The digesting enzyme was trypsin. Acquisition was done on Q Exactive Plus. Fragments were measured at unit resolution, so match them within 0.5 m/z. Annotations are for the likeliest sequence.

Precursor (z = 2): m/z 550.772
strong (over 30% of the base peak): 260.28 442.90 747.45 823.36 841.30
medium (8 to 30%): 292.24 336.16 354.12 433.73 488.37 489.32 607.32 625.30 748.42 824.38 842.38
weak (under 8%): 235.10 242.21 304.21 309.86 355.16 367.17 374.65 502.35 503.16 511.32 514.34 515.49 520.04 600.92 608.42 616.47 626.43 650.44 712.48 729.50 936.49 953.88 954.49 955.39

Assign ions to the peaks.
y2 (260.28) | y5 (650.44) | y6 (747.45) | y7 2+ (442.90) | b3 (354.12) | b7 (841.30) | b8 (954.49) | y2-H2O (242.21) | y6-H2O (729.50) | y7-H2O 2+ (433.73) | b3-H2O (336.16) | b7-H2O (823.36) | b8-H2O (936.49) | b3 iso1 (355.16) | y6 iso1 (748.42) | b7 iso1 (842.38) | b8 iso1 (955.39)

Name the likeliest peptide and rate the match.
TDHPFQDLK, firm, 99%

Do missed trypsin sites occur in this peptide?
Count: 0.

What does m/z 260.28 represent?
That peak, m/z 260.28, is y2: the last 2 residues (LK), charge 1+.

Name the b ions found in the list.
b3, b7 and b8.

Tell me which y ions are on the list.
y2, y5, y6 and y7.